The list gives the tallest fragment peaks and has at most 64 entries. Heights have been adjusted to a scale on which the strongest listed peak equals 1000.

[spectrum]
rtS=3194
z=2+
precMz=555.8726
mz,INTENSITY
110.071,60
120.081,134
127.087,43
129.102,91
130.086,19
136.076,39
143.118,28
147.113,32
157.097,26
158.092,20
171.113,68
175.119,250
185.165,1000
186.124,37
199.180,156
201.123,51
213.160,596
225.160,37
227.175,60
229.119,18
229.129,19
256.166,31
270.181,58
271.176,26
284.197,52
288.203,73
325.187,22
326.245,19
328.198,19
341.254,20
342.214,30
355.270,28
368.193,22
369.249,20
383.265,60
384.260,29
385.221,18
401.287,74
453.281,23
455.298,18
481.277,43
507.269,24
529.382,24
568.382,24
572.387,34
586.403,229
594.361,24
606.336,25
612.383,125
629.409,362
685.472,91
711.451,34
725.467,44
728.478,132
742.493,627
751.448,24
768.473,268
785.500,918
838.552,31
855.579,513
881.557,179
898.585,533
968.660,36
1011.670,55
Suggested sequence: VLIGVGK[Carbamyl]LLR
Confidence in the match: high, 95%
Other candidates: none
Calculated mass: 1109.7285 Da | Error: +2.0 ppm | Explained intensity: 70% | Bonds covered: 9 of 9 | Neutral mass: 1109.731 Da | Order not shown by the fragments: none
Peaks accounted for:
| m/z | ion |
|---|---|
| 185.165 | a2 |
| 785.500 | y7 |
| 213.160 | b2 |
| 898.585 | y8 |
| 629.409 | y5 |
| 768.473 | y7-NH3 |
| 175.119 | y1 |
| 881.557 | y8-NH3 |
| 199.180 | internal LI-CO |
| 728.478 | y6 |
| 612.383 | y5-NH3 |
| 129.102 | internal GV-CO |
| 401.287 | y3 |
| 288.203 | y2 |
| 171.113 | internal IG |
| 227.175 | internal LI |
| 383.265 | b4 |
| 270.181 | internal IGV |
| 1011.670 | y9 |
| 284.197 | internal LIG |
| 572.387 | y4 |
| 711.451 | y6-NH3 |
| 342.214 | internal GK[Carbamyl]L |
| 384.260 | y3-NH3 |
| 355.270 | a4 |
| 143.118 | internal IG-CO |
| 271.176 | y2-NH3 |
| 157.097 | internal GV |
| 158.092 | y1-NH3 |
| 229.129 | internal GK[Carbamyl] |
| 328.198 | internal VGK[Carbamyl] |
| 326.245 | b3 |
| 385.221 | internal GVGK[Carbamyl] |
| 455.298 | internal GK[Carbamyl]LL |

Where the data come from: The sample material stems from Homo sapiens. Experimental condition: clinical group: histologically normal; time: adult; material: CD4+ T cells; extract: SDS-PAGE gel protein fractionation; method: gel fractionation, LTQ Orbitrap Velos; fraction: 36. Digestion was done with trypsin. Fragmentation used: HCD.